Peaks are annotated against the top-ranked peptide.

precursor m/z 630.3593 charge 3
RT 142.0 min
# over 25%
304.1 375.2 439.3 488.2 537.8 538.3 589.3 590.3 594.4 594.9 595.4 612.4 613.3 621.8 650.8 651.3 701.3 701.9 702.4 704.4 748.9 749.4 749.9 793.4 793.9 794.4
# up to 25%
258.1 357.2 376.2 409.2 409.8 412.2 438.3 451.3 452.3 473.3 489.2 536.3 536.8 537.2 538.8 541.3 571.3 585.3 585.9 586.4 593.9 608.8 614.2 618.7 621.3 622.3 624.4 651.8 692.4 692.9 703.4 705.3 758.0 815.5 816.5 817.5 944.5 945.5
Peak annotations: {"y2 +ER": 304.1, "y3 +A": 375.2, "y4 +I": 488.2, "y5 +T": 589.3, "y6 +L": 702.4, "y7 +L": 815.5, "y8 +E": 944.5, "y9(2+) +Q": 536.8, "b4": 704.4, "b5 +L": 817.5, "b6 +Q": 945.5, "b7(2+) +E": 537.8, "b8(2+) +L": 594.4, "b9(2+) +L": 651.3, "b10(2+) +T": 701.3, "b12(2+) +IA": 793.4, "y3-H2O": 357.2, "y5-H2O": 571.3, "b10-H2O(2+)": 692.4, "y8(2+) or b6(2+)": 473.3, "prec-H2O(3+)": 624.4, "y4 13C": 489.2, "y5 13C": 590.3, "y6 13C": 703.4, "b4 13C": 705.3, "y7 13C": 816.5}
Rank 1: [TMTpro]-AQAELQELLTIAER - very high
PTMs: a TMTpro tag on the N-terminus
Theoretical neutral mass: 1888.0590 Da
Explained intensity: 46%
Bond coverage: 9 of 13
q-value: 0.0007
Source protein: Lysine-specific demethylase 5C (KDM5C, P41229)
Organism: Homo sapiens
Observed mass: 1888.056 Da
Residues the ladder does not order: A1-E4, E13-R14

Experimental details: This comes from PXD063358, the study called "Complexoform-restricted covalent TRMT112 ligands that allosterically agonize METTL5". Material from Homo sapiens was analysed. Conditions of this sample: strain: Ramos; material: cells; extract: streptavidin enrichment of probe-labelled proteins (protein-directed ABPP); method: TMT multiplex, MS3, Orbitrap; multiplexed conditions: DMSO or competitors FWG-1A, FWG-1B, FWG-2A, FWG-2B (50 µM, 3 h) followed by alkyne probes FWG-3A, FWG-3B, FWG-4A, FWG-4B (10 µM, 1 h); fraction: 06. Proteolysis was carried out with trypsin. Fragmentation used: CID. The fragment scans are low resolution (about ±0.5 m/z).